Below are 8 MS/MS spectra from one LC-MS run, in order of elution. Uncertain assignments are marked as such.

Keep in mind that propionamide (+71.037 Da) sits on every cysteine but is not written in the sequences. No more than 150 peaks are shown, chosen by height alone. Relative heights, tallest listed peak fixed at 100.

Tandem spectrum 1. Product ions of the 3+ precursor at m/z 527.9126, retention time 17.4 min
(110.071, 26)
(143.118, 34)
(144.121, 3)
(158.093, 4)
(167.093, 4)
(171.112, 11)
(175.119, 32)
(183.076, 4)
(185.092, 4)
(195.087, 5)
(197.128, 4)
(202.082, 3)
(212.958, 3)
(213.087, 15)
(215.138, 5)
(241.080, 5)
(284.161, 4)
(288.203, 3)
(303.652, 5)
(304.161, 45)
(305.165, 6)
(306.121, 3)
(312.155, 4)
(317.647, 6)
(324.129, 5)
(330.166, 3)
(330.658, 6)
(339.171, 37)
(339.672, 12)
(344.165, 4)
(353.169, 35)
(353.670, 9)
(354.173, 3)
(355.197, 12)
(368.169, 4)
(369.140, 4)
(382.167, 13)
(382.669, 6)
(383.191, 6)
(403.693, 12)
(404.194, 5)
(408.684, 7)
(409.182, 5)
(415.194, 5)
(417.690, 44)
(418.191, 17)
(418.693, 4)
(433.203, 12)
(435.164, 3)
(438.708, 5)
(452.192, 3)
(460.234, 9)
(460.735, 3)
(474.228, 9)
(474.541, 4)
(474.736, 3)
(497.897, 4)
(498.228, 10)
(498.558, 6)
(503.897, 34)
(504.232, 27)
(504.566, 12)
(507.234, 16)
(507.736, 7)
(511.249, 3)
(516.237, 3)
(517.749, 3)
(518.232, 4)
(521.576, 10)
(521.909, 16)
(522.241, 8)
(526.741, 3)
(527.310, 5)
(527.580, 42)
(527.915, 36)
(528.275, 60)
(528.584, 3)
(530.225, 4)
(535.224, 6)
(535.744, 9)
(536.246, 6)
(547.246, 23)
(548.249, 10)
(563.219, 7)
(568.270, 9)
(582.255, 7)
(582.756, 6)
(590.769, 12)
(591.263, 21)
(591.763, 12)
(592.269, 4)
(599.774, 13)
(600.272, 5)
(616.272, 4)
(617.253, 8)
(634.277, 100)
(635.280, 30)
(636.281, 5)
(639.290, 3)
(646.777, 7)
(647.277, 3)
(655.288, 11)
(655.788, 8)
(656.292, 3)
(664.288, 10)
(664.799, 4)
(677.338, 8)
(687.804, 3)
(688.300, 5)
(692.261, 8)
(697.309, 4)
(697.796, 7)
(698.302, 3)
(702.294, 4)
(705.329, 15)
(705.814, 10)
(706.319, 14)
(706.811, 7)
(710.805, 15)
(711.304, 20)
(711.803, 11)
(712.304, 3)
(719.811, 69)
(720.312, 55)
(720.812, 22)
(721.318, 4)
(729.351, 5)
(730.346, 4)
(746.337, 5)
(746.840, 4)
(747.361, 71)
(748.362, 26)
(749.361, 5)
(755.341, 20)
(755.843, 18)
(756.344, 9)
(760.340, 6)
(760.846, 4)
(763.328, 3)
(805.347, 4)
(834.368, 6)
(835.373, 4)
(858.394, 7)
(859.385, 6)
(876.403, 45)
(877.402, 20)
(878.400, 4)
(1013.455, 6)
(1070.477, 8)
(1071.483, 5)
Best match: unknown

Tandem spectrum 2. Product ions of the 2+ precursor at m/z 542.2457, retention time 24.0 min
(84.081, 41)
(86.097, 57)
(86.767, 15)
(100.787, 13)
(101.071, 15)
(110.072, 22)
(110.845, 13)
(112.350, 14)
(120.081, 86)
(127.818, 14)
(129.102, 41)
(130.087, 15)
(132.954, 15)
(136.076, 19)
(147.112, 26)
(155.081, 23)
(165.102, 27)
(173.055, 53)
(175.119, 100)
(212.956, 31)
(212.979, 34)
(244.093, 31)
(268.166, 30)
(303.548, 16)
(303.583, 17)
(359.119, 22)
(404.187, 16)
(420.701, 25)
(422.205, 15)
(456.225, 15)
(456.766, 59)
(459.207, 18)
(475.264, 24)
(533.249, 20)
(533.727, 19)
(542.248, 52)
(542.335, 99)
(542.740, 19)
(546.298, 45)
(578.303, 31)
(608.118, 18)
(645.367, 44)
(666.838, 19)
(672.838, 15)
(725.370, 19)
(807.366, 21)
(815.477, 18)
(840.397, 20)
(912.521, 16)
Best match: DGADFGKW[Dioxidation]R
Confidence: 0.85
Other possibilities: nothing close
PTMs: dioxidation on W8; Calculated monoisotopic mass: 1082.4781 Da; Organism: Bos taurus
What each peak is: y1 at 175.12, y4 at 578.30, y5 at 725.37, y6 at 840.40, y6++ at 420.70, y7++ at 456.23, b2 at 173.06, b3 at 244.09, b4 at 359.12, prec-NH3++ at 533.73, prec++ at 542.25, imm K-NH3 at 84.08, imm F at 120.08

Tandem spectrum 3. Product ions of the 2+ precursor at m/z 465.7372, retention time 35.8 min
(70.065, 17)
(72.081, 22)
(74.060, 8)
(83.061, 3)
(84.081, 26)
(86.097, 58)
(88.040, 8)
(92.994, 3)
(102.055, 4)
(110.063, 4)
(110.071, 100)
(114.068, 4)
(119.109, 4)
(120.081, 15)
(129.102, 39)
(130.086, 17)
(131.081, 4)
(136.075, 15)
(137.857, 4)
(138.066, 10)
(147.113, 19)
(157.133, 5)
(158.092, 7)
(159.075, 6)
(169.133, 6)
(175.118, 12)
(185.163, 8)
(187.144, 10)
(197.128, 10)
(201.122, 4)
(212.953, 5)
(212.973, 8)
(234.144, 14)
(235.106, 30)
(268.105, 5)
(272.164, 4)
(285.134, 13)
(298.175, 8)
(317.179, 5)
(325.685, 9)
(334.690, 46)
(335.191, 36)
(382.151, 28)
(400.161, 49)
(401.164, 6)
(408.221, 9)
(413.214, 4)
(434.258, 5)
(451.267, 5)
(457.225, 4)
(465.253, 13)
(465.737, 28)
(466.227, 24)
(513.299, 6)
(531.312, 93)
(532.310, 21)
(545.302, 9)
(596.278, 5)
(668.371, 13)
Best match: DFHPVTSK
Confidence: 0.99
Other possibilities: nothing close
PTMs: none; Calculated monoisotopic mass: 929.4607 Da; Organism: Bos taurus; Termini: one end was not made by the enzyme
What each peak is: y1 at 147.11, y2 at 234.14, y4 at 434.26, y5 at 531.31, y6 at 668.37, y6++ at 334.69, y7++ at 408.22, b3 at 400.16, b5 at 596.28, y1-H2O at 129.10, y1-NH3 at 130.09, y3-H2O at 317.18, y5-H2O at 513.30, y6-H2O++ at 325.69, b3-H2O at 382.15, a1 at 88.04, a2 at 235.11, prec-NH3++ at 457.23, prec++ at 465.74, internal PV-CO at 169.13, internal PV at 197.13, internal VT at 201.12, internal FH at 285.13, internal PVT at 298.18, imm P at 70.07, imm V at 72.08, imm T at 74.06, imm K-NH3 at 84.08, imm H at 110.07, imm F at 120.08, y6++ isotope at 335.19, b3 isotope at 401.16

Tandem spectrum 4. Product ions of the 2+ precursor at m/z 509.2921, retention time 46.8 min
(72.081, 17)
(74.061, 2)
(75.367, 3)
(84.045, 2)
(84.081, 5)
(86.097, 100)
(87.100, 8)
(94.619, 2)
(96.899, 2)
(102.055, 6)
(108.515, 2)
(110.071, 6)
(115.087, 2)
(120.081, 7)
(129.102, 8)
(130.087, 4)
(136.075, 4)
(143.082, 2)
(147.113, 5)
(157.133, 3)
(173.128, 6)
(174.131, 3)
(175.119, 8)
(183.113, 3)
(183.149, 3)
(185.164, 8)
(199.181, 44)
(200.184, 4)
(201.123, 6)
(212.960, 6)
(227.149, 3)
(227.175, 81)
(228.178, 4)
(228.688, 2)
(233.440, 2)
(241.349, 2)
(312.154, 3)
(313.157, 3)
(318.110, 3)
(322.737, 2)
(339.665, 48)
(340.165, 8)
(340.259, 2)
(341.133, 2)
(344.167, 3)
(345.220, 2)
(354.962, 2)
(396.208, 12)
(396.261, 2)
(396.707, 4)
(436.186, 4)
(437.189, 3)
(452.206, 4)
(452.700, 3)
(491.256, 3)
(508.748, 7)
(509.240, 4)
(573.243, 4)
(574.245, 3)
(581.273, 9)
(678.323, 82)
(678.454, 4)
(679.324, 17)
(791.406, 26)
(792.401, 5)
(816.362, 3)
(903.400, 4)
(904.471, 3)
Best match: ILLPGM[Dioxidation]VSR
Confidence: 0.90
Other possibilities: nothing close
PTMs: dioxidation on M6; Calculated monoisotopic mass: 1016.5689 Da
What each peak is: y1 at 175.12, y5 at 581.27, y6 at 678.32, y6++ at 339.67, y7 at 791.41, y7++ at 396.21, b2 at 227.18, b3 at 340.26, a2 at 199.18, internal PGM[Dioxidation] at 318.11, imm V at 72.08, imm L/I at 86.10, imm L/I isotope at 87.10, a2 isotope at 200.18, b2 isotope at 228.18, y6++ isotope at 340.17, y7++ isotope at 396.71, y6 isotope at 679.32

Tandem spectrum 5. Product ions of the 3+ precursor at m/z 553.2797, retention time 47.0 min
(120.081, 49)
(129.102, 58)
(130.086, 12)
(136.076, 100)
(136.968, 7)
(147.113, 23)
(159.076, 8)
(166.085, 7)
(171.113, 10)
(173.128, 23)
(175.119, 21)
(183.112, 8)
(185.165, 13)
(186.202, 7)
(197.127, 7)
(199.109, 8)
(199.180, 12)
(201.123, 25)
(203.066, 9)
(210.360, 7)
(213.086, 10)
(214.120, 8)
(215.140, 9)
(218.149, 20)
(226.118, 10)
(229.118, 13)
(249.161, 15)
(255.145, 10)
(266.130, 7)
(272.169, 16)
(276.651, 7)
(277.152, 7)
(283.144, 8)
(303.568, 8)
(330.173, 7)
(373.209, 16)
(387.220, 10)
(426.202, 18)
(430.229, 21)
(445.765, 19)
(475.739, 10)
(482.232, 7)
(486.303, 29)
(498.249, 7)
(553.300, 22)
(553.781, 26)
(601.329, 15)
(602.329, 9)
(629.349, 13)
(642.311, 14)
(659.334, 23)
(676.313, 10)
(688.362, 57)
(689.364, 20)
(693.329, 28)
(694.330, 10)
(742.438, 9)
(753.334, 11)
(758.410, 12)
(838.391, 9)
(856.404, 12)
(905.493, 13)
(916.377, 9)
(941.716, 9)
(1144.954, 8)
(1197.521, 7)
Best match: QHQEGLYLSDTLPR at M+1
Confidence: 0.90
Other possibilities: nothing close
PTMs: none; Calculated monoisotopic mass: 1655.8267 Da; Organism: Bos taurus
What each peak is: y1 at 175.12, y2 at 272.17, y4 at 486.30, y5 at 601.33, y6 at 688.36, b6 at 693.33, y2-NH3 at 255.15, b7-H2O at 838.39, imm Y at 136.08, y5 isotope at 602.33, y6 isotope at 689.36, b6 isotope at 694.33

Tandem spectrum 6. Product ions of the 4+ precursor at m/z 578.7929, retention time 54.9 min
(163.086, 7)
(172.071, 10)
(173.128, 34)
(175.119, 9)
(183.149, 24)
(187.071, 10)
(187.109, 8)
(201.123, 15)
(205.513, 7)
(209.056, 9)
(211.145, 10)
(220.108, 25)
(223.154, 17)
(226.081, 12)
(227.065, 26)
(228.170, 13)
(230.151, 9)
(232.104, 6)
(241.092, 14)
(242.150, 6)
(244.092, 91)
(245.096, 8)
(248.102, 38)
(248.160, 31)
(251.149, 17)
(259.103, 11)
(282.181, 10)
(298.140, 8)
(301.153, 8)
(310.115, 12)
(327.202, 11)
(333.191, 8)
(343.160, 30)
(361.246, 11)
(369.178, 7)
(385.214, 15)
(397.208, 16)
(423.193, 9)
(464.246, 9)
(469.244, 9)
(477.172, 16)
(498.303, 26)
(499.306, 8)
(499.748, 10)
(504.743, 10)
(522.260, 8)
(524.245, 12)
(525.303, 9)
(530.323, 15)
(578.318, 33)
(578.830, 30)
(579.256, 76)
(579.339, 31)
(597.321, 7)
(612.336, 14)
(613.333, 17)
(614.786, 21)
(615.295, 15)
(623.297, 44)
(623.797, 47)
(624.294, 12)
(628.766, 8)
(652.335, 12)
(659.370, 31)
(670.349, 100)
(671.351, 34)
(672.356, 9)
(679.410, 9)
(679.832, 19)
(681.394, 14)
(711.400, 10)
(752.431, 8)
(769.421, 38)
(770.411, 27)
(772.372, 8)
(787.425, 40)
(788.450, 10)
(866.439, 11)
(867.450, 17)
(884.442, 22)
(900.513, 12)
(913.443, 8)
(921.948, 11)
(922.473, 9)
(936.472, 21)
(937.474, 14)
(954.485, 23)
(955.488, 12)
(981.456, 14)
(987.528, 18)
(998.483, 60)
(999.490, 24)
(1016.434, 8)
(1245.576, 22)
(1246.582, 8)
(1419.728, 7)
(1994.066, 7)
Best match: DQVKPIADSLGW[Trp->Kynurenin]NDVGDHLTK
Confidence: 0.90
Other possibilities: nothing close
PTMs: oxidation to kynurenine on W12; Calculated monoisotopic mass: 2311.1444 Da; Organism: Bos taurus
What each peak is: y2 at 248.16, y3 at 361.25, y4 at 498.30, y5 at 613.33, y6 at 670.35, y7 at 769.42, y7++ at 385.21, y8 at 884.44, y9 at 998.48, y9++ at 499.75, y11 at 1245.58, y11++ at 623.30, y12++ at 679.83, b2 at 244.09, b3 at 343.16, b6 at 681.39, b7 at 752.43, b8 at 867.45, b9 at 954.49, b14++ at 772.37, y2-H2O at 230.15, y6-H2O at 652.34, y8-H2O at 866.44, y9-NH3 at 981.46, y11-NH3++ at 614.79, b2-H2O at 226.08, b2-NH3 at 227.07, b9-H2O at 936.47, internal SL-CO at 173.13, internal PI-CO at 183.15, internal AD at 187.07, internal SL at 201.12, internal PI at 211.15, internal GW[Trp->Kynurenin]-CO at 220.11, internal HL-CO at 223.15, internal VK at 228.17, internal GW[Trp->Kynurenin] at 248.10, internal HL at 251.15, internal PIA at 282.18, internal GDH at 310.12, internal PIAD at 397.21, internal GW[Trp->Kynurenin]ND at 477.17, internal PIADSL at 597.32, b2 isotope at 245.10, y4 isotope at 499.31, y11++ isotope at 623.80, y11++ 2nd isotope at 624.29, y6 isotope at 671.35, y6 2nd isotope at 672.36, b9-H2O isotope at 937.47, b9 isotope at 955.49, y9 isotope at 999.49, y11 isotope at 1246.58

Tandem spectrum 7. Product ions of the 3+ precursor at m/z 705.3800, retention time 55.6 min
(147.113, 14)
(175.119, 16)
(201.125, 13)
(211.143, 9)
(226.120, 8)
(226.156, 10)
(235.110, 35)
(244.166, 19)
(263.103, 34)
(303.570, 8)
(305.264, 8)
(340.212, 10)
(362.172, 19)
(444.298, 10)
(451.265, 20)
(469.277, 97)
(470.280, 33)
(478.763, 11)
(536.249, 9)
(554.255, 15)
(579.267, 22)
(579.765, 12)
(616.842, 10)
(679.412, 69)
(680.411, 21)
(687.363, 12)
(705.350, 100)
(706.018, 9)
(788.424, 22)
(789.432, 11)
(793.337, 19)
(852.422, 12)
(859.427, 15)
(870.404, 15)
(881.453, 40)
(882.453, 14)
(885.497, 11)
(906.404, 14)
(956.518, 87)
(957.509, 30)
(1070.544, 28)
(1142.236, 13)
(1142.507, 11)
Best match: DFVAPHLTPPSGSQPLPPGAK at M+1
Confidence: 0.90
Other possibilities: nothing close
PTMs: none; Calculated monoisotopic mass: 2112.1004 Da; Organism: Bos taurus
What each peak is: y1 at 147.11, y5 at 469.28, y7 at 679.41, y7++ at 340.21, y13++ at 616.84, b2 at 263.10, b3 at 362.17, b8 at 881.45, y2-NH3 at 201.13, a2 at 235.11, internal PL at 211.14, internal QP at 226.12, internal PPSGSQ at 554.26, y5 isotope at 470.28, y7 isotope at 680.41, b8 isotope at 882.45

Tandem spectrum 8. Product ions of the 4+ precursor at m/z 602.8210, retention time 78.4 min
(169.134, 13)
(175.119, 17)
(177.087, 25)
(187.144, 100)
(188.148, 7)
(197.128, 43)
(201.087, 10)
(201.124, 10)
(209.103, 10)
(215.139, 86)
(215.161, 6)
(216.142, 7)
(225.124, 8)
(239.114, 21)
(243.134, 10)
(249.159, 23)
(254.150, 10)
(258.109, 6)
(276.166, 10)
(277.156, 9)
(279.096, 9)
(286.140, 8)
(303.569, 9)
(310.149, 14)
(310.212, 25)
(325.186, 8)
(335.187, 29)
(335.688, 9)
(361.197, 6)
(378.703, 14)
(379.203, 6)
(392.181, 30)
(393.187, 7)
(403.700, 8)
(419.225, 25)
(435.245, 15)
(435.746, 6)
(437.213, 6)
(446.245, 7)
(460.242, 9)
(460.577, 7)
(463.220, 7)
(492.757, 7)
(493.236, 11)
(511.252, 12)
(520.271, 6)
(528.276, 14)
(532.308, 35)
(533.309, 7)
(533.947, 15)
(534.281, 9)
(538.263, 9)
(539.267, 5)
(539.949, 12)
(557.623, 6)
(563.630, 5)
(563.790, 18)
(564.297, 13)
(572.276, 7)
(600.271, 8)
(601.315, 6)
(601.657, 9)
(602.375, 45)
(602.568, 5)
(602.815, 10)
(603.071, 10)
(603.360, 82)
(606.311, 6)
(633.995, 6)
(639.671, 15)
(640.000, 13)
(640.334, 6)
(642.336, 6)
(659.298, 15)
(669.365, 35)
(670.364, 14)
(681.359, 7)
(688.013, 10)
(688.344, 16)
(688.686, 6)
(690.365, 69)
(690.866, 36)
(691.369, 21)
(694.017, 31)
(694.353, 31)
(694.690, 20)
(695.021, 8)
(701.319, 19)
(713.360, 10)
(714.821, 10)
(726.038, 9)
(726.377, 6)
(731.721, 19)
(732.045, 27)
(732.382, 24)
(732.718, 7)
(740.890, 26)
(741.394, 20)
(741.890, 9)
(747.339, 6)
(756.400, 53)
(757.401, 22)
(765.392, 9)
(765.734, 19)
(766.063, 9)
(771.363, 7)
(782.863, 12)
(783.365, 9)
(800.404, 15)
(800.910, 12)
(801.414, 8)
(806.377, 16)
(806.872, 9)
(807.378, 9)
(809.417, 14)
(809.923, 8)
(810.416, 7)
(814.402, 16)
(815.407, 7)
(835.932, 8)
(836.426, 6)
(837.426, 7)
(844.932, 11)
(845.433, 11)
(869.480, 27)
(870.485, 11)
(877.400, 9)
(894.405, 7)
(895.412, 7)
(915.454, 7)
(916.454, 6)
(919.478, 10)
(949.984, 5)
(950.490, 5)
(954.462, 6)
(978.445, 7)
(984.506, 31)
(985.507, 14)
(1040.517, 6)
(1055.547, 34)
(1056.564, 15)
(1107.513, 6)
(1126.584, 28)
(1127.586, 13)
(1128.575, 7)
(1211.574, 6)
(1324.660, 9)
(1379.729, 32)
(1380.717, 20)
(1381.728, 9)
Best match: AVLGDDPQLMKIALHDLQTNSK at M+1
Confidence: 0.30
Other possibilities: nothing close
What each peak is: y4++ at 225.12, y6 at 690.37, y9 at 1055.55, y9++ at 528.28, y10 at 1126.58, y10++ at 563.79, b10 at 1040.52, y8-NH3++ at 463.22, y13-H2O++ at 740.89, prec++++ at 602.57, y10++ isotope at 564.30, prec++++ isotope at 602.82, prec++++ 2nd isotope at 603.07, y6 isotope at 691.37, y13-H2O++ isotope at 741.39, y13-H2O++ 2nd isotope at 741.89, y10 isotope at 1127.59

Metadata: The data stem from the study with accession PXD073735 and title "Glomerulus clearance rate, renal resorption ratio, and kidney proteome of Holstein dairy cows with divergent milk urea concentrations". Organism: Bos taurus. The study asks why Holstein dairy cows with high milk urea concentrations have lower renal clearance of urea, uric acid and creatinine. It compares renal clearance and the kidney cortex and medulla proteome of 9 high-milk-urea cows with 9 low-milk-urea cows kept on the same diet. Recorded for this sample: strain: German Holstein; material: kidney cortex and medulla; medium: total mixed ration, 15% crude protein. The digesting enzyme was trypsin. Recorded on Q Exactive HF.